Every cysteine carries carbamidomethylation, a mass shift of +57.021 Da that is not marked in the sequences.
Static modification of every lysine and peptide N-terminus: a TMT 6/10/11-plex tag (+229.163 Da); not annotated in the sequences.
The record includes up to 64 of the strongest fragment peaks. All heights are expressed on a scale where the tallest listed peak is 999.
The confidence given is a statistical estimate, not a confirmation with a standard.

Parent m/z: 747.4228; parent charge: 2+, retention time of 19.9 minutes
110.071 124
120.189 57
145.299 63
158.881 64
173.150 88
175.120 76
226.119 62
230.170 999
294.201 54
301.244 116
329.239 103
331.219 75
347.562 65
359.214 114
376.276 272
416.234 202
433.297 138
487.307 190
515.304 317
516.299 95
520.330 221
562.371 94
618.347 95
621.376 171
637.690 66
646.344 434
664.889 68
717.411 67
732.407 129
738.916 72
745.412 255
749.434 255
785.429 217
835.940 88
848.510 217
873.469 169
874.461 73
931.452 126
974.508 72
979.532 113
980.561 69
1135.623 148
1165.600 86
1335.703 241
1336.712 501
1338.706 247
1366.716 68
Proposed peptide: EGVMVQTSGK (confident, 99%)
Molecular formula: C58[13C]8H114N14[15N]2O20S
Theoretical neutral mass: 1492.8325 Da
Mass error: -1.0 ppm
Share of listed intensity explained: 61%
Cleavages seen: 9 of 9
Protein match: Protein HEG homolog 1 (HEG1, Q9ULI3)
Stretches of unproven order: none
Fragment ions: 230.170 is tag ion, 331.219 is a(1), 359.214 is b(1), 376.276 is y(1), 416.234 is b(2), 433.297 is y(2), 487.307 is a(3), 515.304 is b(3), 520.330 is y(3), 618.347 is a(4), 621.376 is y(4), 646.344 is b(4), 732.407 is y(5)-17, 738.916 is precursor-17^2, 745.412 is b(5), 749.434 is y(5), 848.510 is y(6), 873.469 is b(6), 974.508 is b(7), 979.532 is y(7), 1135.623 is y(9)

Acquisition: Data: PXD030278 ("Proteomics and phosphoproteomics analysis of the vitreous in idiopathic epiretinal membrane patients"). The sample is from Homo sapiens. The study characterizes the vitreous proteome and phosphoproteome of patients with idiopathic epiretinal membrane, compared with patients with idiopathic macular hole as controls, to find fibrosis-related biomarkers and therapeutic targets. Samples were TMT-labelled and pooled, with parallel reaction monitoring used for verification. Experimental condition: material: vitreous humor. Digest: trypsin. The spectra come from Orbitrap Exploris 480, and fragmentation was by HCD.